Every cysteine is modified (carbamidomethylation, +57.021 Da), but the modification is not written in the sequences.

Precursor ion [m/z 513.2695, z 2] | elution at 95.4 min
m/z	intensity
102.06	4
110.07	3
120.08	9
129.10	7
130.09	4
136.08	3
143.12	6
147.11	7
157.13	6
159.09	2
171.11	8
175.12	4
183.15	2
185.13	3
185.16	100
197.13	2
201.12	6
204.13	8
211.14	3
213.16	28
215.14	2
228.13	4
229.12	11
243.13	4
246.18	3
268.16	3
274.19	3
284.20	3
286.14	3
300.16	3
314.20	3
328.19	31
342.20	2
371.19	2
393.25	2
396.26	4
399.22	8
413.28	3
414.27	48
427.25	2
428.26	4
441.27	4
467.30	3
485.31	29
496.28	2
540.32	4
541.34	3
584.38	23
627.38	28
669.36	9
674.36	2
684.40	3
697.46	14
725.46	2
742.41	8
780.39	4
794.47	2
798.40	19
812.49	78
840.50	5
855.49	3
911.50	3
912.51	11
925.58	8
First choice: GGLEEFFVK (0.90)
Monoisotopic mass: 1024.5229 Da
Precursor mass error: +1.5 ppm
From protein: Uncharacterized protein (RL2132, Q1MHD9)
Organism: Rhizobium johnstonii
Residues the ladder does not order: G1-L3
Marked peaks: y6 at 798.40; imm(F) at 120.08; y5 at 669.36; y1 at 147.11; y1-18 at 129.10; y1-17 at 130.09; b3 at 228.13; y6-18 at 780.39; y4 at 540.32; imm(E) at 102.06; y2 at 246.18; y3 at 393.25
Probable second peptide in the scan: VIDLVAPLGK/2 at m/z 512.82, with y2 at 204.13; b2 at 213.16; b3 at 328.19; y4 at 414.27; b4 at 441.27; y5 at 485.31; y6 at 584.38; y7 at 697.46; y8 at 812.49; y9 at 925.58

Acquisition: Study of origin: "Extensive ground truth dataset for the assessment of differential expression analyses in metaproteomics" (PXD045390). Cleaved with trypsin. MS instrument: Orbitrap Exploris 480 | fragmentation: HCD.